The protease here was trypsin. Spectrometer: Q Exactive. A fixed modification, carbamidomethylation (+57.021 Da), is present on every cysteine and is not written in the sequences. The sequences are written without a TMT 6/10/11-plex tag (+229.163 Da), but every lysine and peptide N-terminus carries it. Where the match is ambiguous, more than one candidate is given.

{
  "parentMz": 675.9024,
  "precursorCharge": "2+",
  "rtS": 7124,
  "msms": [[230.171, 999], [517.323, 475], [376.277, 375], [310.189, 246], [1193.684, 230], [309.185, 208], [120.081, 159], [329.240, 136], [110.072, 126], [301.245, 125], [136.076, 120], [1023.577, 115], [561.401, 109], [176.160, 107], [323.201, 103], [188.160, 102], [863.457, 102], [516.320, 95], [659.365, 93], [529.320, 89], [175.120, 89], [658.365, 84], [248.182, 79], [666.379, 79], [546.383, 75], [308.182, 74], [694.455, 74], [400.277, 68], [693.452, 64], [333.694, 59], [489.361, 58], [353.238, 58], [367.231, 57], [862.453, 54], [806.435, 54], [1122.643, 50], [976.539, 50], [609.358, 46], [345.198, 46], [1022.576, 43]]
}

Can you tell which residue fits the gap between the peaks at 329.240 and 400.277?
Observed 71.037, residue mass 71.037, matched to alanine (A).

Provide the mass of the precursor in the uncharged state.
1349.790 Da, the result of (m/z minus 1.00728) times 2.

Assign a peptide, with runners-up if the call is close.
1. VAEEFGIK, 0.99

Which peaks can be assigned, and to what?
- immonium F, 120.081
- cleaved tag, 230.171
- a1, 301.245
- b1, 329.240
- y1, 376.277
- b2, 400.277
- y2, 489.361
- b3, 529.320
- y3, 546.383
- b4, 658.365
- y4, 693.452
- b6, 862.453
- y7, 1022.576

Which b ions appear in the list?
b1, b2, b3, b4 and b6.

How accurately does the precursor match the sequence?
That is an error of -4.3 ppm, since the calculated m/z is 675.9053.